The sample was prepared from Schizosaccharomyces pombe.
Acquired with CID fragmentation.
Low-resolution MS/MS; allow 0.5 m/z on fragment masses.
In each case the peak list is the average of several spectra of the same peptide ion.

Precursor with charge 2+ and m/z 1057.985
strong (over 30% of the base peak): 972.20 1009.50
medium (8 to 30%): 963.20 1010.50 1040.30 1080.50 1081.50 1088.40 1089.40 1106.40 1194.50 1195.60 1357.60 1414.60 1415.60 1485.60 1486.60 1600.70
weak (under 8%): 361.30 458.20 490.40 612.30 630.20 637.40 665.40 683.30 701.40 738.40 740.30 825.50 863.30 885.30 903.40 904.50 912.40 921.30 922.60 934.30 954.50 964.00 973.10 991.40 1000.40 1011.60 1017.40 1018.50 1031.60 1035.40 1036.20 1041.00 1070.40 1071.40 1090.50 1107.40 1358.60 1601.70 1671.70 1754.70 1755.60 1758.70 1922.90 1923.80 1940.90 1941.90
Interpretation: ATPSSADAGYNAPSSTFESVR, probability 99%
Modifications: none; Formula: C89H135N25O35; Explained intensity: 84%; Protein's organism: Schizosaccharomyces pombe
Fragment ions:
m/z 361.30: y3
m/z 490.40: y4
m/z 612.30: b7-H2O
m/z 630.20: b7
m/z 637.40: y5
m/z 683.30: b8-H2O
m/z 701.40: b8
m/z 738.40: y6
m/z 740.30: b9-H2O
m/z 825.50: y7
m/z 903.40: b10-H2O
m/z 904.50: b10-H2O M+1
m/z 912.40: y8
m/z 921.30: b10
m/z 963.20: y19-H2O²⁺
m/z 972.20: y19²⁺
m/z 991.40: y9-H2O
m/z 1009.50: y9
m/z 1010.50: y9 M+1
m/z 1017.40: b11-H2O
m/z 1035.40: b11
m/z 1080.50: y10
m/z 1081.50: y10 M+1
m/z 1088.40: b12-H2O
m/z 1106.40: b12
m/z 1107.40: b12 M+1
m/z 1194.50: y11
m/z 1195.60: y11 M+1
m/z 1357.60: y12
m/z 1358.60: y12 M+1
m/z 1414.60: y13
m/z 1415.60: y13 M+1
m/z 1485.60: y14
m/z 1486.60: y14 M+1
m/z 1600.70: y15
m/z 1601.70: y15 M+1
m/z 1671.70: y16
m/z 1754.70: b18
m/z 1755.60: b18 M+1
m/z 1758.70: y17
m/z 1922.90: b20-H2O
m/z 1940.90: b20
m/z 1941.90: b20 M+1